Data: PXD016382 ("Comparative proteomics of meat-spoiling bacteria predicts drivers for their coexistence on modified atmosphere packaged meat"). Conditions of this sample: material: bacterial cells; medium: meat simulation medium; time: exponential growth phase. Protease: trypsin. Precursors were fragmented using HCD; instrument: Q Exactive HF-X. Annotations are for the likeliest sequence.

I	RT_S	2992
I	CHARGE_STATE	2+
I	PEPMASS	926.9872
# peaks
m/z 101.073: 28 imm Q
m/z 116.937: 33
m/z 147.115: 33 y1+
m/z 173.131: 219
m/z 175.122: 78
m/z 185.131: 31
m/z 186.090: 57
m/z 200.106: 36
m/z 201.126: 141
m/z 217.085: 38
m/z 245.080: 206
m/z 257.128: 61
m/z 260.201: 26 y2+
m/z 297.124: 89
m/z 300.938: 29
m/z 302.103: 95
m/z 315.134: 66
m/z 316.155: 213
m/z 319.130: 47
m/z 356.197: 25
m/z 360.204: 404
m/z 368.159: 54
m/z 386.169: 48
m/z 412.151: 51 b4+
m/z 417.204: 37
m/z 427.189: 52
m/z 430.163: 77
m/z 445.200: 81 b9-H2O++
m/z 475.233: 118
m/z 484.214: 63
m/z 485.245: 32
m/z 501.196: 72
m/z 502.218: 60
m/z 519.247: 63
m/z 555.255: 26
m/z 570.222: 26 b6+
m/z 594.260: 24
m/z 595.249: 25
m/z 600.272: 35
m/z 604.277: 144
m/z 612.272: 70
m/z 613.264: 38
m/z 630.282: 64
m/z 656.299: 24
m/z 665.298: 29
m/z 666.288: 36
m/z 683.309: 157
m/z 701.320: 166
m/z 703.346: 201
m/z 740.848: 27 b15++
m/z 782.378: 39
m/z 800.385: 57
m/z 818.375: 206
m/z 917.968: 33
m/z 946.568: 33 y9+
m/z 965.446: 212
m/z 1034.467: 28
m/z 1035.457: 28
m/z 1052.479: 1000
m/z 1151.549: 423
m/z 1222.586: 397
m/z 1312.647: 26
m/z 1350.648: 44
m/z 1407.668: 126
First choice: [-17.0265]-QNDASASHLATTTQALLK
Reliability: fairly confident
Modifications: cyclisation to pyroglutamate on the N-terminus
Monoisotopic mass: 1851.9327 Da
Precursor error: +14.7 ppm
Explained intensity: 5%
Bond coverage: 6 of 17
Neutral mass: 1851.960 Da
Further peaks fit a co-eluting peptide: SLDEGQAVSFDVEDGQR (2+), giving y1+ 175.122, b2+ 201.126, b3+ 316.155, y3+ 360.204, y4+ 475.233, b5+ 502.218, y5+ 604.277, b6+ 630.282, b7+ 701.320, y6+ 703.346, b8+ 800.385, y7+ 818.375, y8+ 965.446, y9+ 1052.479, y10+ 1151.549, y11+ 1222.586, y12+ 1350.648, y13+ 1407.668